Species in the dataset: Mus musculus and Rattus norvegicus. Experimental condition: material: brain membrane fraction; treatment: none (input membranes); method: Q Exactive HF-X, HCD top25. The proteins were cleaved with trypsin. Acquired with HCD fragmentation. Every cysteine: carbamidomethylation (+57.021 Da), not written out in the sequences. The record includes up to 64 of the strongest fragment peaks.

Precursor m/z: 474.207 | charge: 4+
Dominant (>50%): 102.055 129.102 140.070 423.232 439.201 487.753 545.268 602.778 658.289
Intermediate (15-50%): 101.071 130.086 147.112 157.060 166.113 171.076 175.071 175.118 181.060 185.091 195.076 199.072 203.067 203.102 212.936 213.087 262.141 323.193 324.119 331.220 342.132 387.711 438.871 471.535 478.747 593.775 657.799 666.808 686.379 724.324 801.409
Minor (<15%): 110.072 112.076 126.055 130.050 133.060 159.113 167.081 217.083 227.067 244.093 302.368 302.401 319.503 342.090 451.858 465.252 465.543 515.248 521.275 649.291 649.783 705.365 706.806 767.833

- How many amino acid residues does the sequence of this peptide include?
  16 residues.

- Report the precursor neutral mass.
  1892.799 Da; that is (m/z − 1.00728) times 4.

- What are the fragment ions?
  [(175.118, "y1 +R"), (331.220, "y2 +R"), (166.113, "y2^2"), (323.193, "y5^2 +KAD"), (387.711, "y6^2 +E"), (423.232, "y7^2 +A"), (487.753, "y8^2 +E"), (545.268, "y9^2 +D"), (602.778, "y10^2 +D"), (666.808, "y11^2 +Q"), (724.324, "y12^2 +D"), (767.833, "y13^2 +S"), (478.747, "y8-H2O^2"), (593.775, "y10-H2O^2"), (657.799, "y11-H2O^2"), (658.289, "y11-NH3^2"), (213.087, "b2-H2O"), (342.132, "b3-H2O"), (102.055, "a1"), (203.102, "a2"), (175.071, "internal SD-CO"), (199.072, "internal ES-H2O"), (203.067, "internal SD"), (217.083, "internal ES"), (244.093, "internal DQ"), (101.071, "imm Q")]

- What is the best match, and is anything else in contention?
  ETESDQDDEAEKADRR [near certain, 99%]

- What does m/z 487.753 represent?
  The signal at m/z 487.753 corresponds to y8^2, namely the last 8 residues (EAEKADRR), charge 2+.

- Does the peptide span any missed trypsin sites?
  2 left uncut: after K12 and R15.

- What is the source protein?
  Ankyrin 3, epithelial (Ank3, A0A087WNU5, Mus musculus), residues 161 to 176 (shared; other genes: 1).